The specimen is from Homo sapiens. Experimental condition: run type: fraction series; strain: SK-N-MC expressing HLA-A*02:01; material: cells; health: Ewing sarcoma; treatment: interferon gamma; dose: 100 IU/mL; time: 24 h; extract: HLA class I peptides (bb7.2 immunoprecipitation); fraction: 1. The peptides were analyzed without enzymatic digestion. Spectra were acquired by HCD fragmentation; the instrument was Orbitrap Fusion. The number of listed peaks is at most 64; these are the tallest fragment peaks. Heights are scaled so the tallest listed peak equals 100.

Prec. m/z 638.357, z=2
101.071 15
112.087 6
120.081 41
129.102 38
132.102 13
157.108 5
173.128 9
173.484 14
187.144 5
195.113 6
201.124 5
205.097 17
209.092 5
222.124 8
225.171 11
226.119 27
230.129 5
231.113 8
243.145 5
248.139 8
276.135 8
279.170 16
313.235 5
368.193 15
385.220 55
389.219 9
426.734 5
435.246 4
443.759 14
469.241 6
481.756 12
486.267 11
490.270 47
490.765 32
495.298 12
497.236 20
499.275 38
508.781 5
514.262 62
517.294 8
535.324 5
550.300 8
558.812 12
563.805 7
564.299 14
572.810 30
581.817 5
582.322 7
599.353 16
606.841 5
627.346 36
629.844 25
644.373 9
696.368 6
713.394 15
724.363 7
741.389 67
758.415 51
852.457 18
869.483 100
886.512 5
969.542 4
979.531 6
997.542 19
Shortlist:
#1 RLDEINKQFL	0.99
Mods: none; Elemental formula: C57H94N16O17; Matched intensity: 70%; Protein: Allograft inflammatory factor 1 (AIF1, P55008); Protein positions: 23-32; Protein's organism: Homo sapiens; Residues the ladder does not order: R1-D3
Explained peaks:
869.483,b7
741.389,b6
514.262,b4
385.220,b3
490.270,b8-18(2+)
120.081,imm(F)
499.275,b8(2+)
627.346,b5
490.765,b8-17(2+)
572.810,b9(2+)
629.844,parent-17(2+)
497.236,b4-17
997.542,b8
852.457,b7-17
599.353,a5
279.170,y2
101.071,imm(Q)
713.394,a6
368.193,b3-17
564.299,b9-17(2+)
132.102,y1
486.267,a4
389.219,y3-18
276.135,int. QF
248.139,int. QF-28
724.363,b6-17
563.805,b9-18(2+)
112.087,imm(R-17)
979.531,b8-18
243.145,int. NK
426.734,b7-17(2+)
535.324,y4
969.542,a8
435.246,b7(2+)